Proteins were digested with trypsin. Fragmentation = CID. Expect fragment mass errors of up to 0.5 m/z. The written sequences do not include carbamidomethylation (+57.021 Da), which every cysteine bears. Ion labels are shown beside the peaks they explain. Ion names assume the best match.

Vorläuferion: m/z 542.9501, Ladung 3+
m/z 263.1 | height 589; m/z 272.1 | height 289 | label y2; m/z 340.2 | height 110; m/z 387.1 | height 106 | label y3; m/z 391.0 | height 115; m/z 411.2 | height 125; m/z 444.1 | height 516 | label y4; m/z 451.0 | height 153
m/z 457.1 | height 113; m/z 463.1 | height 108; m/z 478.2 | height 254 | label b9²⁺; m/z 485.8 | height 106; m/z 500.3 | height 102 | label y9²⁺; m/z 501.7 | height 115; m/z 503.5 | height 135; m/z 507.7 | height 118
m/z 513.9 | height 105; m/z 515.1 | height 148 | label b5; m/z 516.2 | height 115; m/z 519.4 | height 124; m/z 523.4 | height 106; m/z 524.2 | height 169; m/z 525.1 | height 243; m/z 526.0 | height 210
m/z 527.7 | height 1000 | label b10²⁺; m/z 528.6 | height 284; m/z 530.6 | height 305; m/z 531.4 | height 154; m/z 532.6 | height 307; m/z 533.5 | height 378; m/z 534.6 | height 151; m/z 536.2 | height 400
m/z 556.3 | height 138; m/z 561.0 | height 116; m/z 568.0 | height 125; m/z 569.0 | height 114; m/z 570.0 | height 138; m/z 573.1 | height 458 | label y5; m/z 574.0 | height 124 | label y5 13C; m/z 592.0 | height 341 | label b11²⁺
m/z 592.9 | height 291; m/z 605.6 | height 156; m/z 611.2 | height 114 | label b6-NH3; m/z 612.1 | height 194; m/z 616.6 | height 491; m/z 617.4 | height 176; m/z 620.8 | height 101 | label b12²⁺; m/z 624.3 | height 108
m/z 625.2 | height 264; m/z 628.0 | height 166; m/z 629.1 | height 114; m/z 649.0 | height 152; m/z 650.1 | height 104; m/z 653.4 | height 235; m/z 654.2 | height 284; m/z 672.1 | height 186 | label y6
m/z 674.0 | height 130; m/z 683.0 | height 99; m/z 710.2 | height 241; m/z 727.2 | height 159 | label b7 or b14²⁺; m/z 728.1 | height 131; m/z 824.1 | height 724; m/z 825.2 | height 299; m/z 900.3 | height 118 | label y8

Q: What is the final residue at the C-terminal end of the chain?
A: Arginine (R)

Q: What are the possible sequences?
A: SVNDVLVEVVEGDPR
Match confidence: very high, 99%
Could also be: -

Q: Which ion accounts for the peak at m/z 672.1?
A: m/z 672.1 is identified as y6, representing the last 6 residues (VEGDPR), charge 1+.

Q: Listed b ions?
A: b5, b9, b10, b11 and b12.

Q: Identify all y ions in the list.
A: y2, y3, y4, y5, y6, y8 and y9.

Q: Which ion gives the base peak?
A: m/z 527.7 is due to b10²⁺, that is, the first 10 residues (SVNDVLVEVV), charge 2+.